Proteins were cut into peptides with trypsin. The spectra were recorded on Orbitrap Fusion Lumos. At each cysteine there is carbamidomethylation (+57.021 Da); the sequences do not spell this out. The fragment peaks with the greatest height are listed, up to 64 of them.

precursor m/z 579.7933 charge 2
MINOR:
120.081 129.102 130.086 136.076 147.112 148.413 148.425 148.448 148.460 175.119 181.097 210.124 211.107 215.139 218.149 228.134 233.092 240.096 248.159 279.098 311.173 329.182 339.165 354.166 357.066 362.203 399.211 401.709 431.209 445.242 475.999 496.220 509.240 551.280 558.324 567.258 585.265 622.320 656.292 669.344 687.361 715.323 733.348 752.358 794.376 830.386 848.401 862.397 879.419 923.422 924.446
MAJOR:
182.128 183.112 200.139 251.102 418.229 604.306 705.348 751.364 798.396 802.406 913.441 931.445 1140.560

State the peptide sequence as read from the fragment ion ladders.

For precursor m/z 579.7933 and charge 2+: neutral mass 1157.572 Da.

y fragments, read from the C-terminus, starting with one water and one proton (19.018):
y1 147.112: +128.094 = K
y2 218.149: +71.037 = A
y4 418.229: +200.080 = perhaps A + E (order unknown)
y5 604.306: +186.077 = W
y6 705.348: +101.042 = T
y7 802.406: +97.058 = P
y8 931.445: +129.039 = E
Intact peptide (MH+) less the final y ion: 227.13 = perhaps A + R, or L/I + N, or Q + V (order unknown)

These singly charged ions give only part of the sequence: {227.13}EPTW{200.080}AK.

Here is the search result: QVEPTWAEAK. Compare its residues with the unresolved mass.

QV accounts for the 227.13 gap (calc. 227.127).
AE accounts for the 200.080 gap (calc. 200.080).
Peptide mass: 1157.572 Da (calculated).

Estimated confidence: high, 99%
Labelled peaks:
ion	m/z
y1-H2O	129.102
y1-NH3	130.086
y1	147.112
a2	200.139
b2-H2O	210.124
b2-NH3	211.107
y2	218.149
b2	228.134
a3	329.182
b3-H2O	339.165
y7²⁺	401.709
y4	418.229
int PTWAE	585.265
y5	604.306
y6	705.348
b7-H2O	794.376
y7	802.406
y8-H2O	913.441
b8-H2O	923.422
y8	931.445
Likely also present: DYQELM[+15.9949]NTK (2+), giving y2 248.159, b2 279.098, y3 362.203, y4 509.240, y5 622.320, y6 751.364, y7 879.419